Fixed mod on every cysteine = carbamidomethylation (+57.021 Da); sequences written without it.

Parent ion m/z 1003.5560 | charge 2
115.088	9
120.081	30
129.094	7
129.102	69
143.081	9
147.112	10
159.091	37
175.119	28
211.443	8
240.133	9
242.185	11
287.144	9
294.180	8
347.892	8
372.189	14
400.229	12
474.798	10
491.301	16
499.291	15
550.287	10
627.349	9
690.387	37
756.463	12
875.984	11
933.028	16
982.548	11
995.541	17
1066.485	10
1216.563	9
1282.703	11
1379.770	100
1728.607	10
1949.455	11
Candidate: (+43.01)-VLKDQPPNSVEGLLNALR
Certainty: unlikely
Neutral mass: 2005.097 Da
Peaks accounted for: 115.088 is a1+, 143.081 is b1+, 175.119 is y1+, 242.185 is int. LK, 372.189 is int. KDQ, 499.291 is b4+, 627.349 is b5+, 690.387 is y13++, 756.463 is y7+, 875.984 is y16++, 1282.703 is y12+, 1379.770 is y13+

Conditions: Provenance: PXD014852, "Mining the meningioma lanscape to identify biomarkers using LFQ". The sample was taken from Homo sapiens. Label-free global proteomics of surgically resected meningioma tissue and non-tumor controls (dura and arachnoid mater) from individual patients, analysed by WHO grade and radiological parameters to find prognostic markers. This deposit contains a single run from a meningioma tissue sample. Sample conditions: material: brain tumor tissue; clinical group: meningioma. Cleavage enzyme: trypsin. Instrument: Q Exactive; fragmentation: HCD.